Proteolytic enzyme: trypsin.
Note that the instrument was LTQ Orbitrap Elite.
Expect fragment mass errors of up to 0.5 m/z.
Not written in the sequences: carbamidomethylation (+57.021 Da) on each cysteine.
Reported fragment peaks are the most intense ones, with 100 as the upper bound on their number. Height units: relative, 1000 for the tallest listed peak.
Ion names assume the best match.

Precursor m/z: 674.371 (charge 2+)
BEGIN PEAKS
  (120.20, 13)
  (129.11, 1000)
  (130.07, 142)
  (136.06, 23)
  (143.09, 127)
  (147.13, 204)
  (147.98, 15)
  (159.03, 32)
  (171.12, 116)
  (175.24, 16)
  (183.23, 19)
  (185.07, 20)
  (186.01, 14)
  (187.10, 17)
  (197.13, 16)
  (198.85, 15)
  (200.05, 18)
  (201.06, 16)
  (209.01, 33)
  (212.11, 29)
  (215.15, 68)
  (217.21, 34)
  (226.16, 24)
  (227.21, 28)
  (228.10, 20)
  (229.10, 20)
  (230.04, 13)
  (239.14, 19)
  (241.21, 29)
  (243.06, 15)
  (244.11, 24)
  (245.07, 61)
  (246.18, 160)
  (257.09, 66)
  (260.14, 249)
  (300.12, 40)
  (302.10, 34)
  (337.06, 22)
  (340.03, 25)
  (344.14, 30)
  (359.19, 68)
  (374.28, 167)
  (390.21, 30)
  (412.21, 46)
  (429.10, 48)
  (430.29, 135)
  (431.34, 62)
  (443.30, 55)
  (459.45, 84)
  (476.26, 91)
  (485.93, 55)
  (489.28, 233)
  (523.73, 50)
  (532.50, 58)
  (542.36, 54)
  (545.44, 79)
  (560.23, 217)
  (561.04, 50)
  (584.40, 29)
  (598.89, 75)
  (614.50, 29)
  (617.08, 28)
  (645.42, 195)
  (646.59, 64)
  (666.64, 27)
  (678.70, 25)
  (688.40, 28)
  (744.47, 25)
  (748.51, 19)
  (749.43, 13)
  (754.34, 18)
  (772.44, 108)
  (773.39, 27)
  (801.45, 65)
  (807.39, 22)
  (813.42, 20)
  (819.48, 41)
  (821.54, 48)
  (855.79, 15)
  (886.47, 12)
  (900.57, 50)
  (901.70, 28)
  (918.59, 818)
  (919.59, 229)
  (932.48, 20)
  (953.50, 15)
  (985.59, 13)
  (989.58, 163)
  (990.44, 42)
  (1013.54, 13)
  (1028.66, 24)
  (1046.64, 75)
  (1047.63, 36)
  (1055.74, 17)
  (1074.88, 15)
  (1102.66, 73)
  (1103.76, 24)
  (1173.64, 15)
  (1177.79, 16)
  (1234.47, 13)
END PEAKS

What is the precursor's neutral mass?
Evaluating 2 × (m/z − 1.00728) gives 1346.727 Da.

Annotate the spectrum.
{"y1+ +K": 147.13, "y2+ +V": 246.18, "y3+ +L": 359.19, "y5+ +DA": 545.44, "y7+ +FE": 821.54, "y8+ +P": 918.59, "y9+ +K": 1046.64, "b2+ +GL": 171.12, "b3+ +M": 302.10, "b9+": 989.58, "b10+ +L": 1102.66, "y1-H2O+": 129.11, "y9-H2O+": 1028.66, "a2+": 143.09, "b4+ or y4+": 430.29, "y8+ M+1": 919.59, "b9+ M+1": 990.44, "y9+ M+1": 1047.63, "b10+ M+1": 1103.76}

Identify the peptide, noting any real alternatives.
* GLMKPFEDALVK (0.99)